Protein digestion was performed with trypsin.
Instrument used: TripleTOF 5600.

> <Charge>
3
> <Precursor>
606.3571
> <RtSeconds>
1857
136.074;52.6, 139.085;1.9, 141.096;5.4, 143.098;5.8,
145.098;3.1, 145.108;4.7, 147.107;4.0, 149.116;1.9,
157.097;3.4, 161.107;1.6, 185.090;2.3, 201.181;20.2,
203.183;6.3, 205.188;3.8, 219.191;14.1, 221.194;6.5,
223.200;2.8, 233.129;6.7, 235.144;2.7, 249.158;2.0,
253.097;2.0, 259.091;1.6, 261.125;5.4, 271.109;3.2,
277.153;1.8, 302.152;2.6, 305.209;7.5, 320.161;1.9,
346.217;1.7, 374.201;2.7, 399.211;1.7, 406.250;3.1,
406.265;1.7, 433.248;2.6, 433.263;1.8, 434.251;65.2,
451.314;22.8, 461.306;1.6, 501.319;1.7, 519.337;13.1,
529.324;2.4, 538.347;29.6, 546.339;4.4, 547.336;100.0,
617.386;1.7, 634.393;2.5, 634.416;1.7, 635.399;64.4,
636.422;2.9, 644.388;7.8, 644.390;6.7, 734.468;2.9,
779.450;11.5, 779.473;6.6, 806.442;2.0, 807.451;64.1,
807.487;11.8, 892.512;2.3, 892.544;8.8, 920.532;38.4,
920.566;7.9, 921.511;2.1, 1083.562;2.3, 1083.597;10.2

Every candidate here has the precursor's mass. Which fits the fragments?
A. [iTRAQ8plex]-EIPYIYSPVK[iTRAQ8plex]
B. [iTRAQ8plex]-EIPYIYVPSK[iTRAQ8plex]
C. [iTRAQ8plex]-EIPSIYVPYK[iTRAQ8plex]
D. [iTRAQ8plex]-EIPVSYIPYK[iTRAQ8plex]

Option B. Matches (b and y ions) = 8 for A, 10 for B, 4 for C and 4 for D.

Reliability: almost certain, 99%
Matched peaks: 451.314 y1, 538.347 y2, 635.399 y3, 734.468 y4, 434.251 b1, 547.336 b2, 644.390 b3, 807.451 b4, 920.532 b5, 1083.597 b6, 617.386 y3-18, 529.324 b2-18, 519.337 a2, 892.544 a5, 157.097 internal PS-28, 185.090 internal PS, 249.158 internal YI-28, 277.153 internal YI, 136.074 immonium Y, 305.209 tag ion